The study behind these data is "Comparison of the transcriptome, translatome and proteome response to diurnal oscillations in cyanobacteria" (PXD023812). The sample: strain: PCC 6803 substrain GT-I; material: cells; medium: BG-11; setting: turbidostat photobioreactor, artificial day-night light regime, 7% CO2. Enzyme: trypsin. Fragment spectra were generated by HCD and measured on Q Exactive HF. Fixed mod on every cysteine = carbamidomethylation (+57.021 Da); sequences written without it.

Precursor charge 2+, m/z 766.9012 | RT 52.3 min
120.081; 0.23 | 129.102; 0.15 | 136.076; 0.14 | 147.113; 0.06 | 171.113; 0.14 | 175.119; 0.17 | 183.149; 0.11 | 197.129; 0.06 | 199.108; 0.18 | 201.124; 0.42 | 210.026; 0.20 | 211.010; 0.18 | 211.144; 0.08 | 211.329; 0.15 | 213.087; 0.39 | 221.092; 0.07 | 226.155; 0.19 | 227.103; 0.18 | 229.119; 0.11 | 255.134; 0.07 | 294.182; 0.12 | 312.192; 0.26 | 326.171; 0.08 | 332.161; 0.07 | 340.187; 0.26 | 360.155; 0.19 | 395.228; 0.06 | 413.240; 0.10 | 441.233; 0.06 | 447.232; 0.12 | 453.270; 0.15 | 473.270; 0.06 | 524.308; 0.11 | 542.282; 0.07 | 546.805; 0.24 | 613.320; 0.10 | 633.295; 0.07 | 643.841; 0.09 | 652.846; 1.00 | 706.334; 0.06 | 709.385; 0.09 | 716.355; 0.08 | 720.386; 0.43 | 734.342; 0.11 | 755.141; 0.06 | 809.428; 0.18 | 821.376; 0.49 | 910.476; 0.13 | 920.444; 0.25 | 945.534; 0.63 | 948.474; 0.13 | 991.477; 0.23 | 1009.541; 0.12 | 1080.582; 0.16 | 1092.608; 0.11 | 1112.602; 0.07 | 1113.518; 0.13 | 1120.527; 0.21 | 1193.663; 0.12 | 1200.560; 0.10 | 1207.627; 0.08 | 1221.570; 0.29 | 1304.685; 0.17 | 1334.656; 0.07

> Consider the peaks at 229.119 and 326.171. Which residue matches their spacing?
A difference of 97.052 is observed; it matches proline (P), residue mass 97.053.

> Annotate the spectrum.
652.846 y11++, 945.534 y8, 720.386 y6, 201.124 a2, 546.805 y9++, 120.081 F immonium, 360.155 int PDF, 1304.685 y11, 175.119 y1, 1080.582 b10, 910.476 b8, 1092.608 y9, 229.119 b2, 709.385 y12++, 643.841 y11-H2O++, 326.171 b3, 1207.627 y10, 473.270 y8++

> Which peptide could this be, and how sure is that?
DIPDFPKPGIMFR (confidence 0.99)

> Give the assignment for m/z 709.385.
For m/z 709.385, the assignment is y12++: the last 12 residues (IPDFPKPGIMFR), charge 2+.